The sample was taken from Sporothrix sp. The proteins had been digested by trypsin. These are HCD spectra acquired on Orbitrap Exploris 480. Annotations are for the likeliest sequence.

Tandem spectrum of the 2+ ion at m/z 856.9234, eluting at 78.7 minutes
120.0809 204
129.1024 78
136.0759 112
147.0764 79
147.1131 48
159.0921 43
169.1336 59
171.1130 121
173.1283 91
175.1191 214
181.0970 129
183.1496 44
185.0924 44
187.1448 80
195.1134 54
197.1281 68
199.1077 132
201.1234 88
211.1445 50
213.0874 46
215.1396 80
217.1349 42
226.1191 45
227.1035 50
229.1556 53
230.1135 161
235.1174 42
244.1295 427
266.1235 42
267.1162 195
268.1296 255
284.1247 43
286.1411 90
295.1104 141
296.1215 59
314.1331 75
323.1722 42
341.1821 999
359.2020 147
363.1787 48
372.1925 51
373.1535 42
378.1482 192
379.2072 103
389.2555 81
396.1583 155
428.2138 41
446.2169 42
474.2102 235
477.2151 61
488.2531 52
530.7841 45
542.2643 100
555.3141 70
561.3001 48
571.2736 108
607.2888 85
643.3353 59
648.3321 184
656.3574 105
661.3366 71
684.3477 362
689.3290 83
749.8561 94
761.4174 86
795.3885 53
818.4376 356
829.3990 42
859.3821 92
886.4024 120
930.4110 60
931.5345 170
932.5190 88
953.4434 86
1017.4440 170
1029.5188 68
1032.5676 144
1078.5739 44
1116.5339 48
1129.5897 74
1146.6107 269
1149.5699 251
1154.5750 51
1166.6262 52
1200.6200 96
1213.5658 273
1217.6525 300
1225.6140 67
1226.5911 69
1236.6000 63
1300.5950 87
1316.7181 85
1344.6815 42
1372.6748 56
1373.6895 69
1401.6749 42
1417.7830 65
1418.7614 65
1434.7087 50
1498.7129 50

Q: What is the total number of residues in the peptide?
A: Peptide length = 16 residues.

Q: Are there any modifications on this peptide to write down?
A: Yes. Modification(s): oxidation on M11.

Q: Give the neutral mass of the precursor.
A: Subtract 1.00728 from the m/z and multiply the result by 2: 1711.832 Da.

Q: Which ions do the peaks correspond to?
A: 175.12 (y1); 379.21 (y3); 859.38 (y7); 930.41 (y8); 1017.44 (y9); 1116.53 (y10); 1213.57 (y11); 607.29 (y11++); 1300.60 (y12); 1498.71 (y14); 749.86 (y14++); 215.14 (b2); 477.22 (y4-NH3); 953.44 (y9-CH4SO); 1149.57 (y11-CH4SO); 1236.60 (y12-CH4SO); 1434.71 (y14-CH4SO); 197.13 (b2-H2O); 187.14 (a2); 120.08 (imm(F))

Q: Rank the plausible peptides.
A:
1. ITPTSPVSAAM[+15.9949]FDFGR - 99%

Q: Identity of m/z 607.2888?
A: That peak, m/z 607.2888, is y11++: the last 11 residues (PVSAAMFDFGR), charge 2+.

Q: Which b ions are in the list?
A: b2.

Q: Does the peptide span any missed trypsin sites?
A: It has none.